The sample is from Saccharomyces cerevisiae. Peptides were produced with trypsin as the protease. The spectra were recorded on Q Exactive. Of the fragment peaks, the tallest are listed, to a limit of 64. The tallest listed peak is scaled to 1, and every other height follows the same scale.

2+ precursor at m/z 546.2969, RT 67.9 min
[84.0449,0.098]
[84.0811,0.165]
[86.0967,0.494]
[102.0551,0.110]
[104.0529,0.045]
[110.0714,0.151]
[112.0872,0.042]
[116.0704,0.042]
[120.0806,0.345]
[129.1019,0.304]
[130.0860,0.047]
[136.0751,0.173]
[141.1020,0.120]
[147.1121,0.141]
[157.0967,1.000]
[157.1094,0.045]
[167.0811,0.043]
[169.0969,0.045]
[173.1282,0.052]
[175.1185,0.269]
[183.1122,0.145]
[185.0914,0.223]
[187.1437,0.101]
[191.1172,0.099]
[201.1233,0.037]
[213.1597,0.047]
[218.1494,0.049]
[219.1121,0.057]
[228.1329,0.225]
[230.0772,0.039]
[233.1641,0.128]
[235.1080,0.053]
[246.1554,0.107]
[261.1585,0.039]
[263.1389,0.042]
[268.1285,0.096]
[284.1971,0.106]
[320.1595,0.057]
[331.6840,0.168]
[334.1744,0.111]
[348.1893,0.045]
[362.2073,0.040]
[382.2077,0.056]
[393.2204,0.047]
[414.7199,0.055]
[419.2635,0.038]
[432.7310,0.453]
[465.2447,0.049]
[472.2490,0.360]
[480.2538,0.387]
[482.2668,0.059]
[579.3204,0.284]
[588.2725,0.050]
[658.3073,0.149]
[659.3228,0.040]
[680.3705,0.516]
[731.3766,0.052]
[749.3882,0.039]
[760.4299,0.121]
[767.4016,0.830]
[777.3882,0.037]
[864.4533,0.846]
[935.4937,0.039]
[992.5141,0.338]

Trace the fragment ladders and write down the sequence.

The neutral mass calculated from the precursor m/z 546.2969 and charge 2+ is 1090.579 Da.

y series, C-terminal residue first, counted from water plus a proton (19.018):
y1 175.1185: +156.1007 = R
y2 246.1554: +71.0369 = A
y3 393.2204: +147.0650 = F
y4 480.2538: +87.0334 = S
y5 579.3204: +99.0666 = V
y6 680.3705: +101.0501 = T
y7 767.4016: +87.0311 = S
y8 864.4533: +97.0517 = P
y9 935.4937: +71.0404 = A
y10 992.5141: +57.0204 = G
From the last y ion up to MH+: 99.07 = V

b series, read from the N-terminus, beginning at a proton (1.007):
b(n) 157.0967: +156.0894 = a gap that could be R, or G + V
b(n) 228.1329: +71.0362 = A

The peptide VGAPSTVSFAR is the match, with a theoretical mass of 1090.577 Da.

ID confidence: 0.99
Peak assignments: imm R-NH3 (112.0872) | imm F (120.0806) | a2 (129.1019) | int AP-CO (141.1020) | b2 (157.0967) | y1-H2O (157.1094) | int PS-H2O (167.0811) | int AP (169.0969) | int TV-CO (173.1282) | y1 (175.1185) | int TV-H2O (183.1122) | int PS (185.0914) | int FA-CO (191.1172) | int TV (201.1233) | int FA (219.1121) | b3 (228.1329) | int SF (235.1080) | y2 (246.1554) | y6-H2O++ (331.6840) | int VSF (334.1744) | y3 (393.2204) | y8++ (432.7310) | y4 (480.2538) | y5 (579.3204) | y6 (680.3705) | y7-H2O (749.3882) | y7 (767.4016) | y8 (864.4533) | y9 (935.4937) | y10 (992.5141)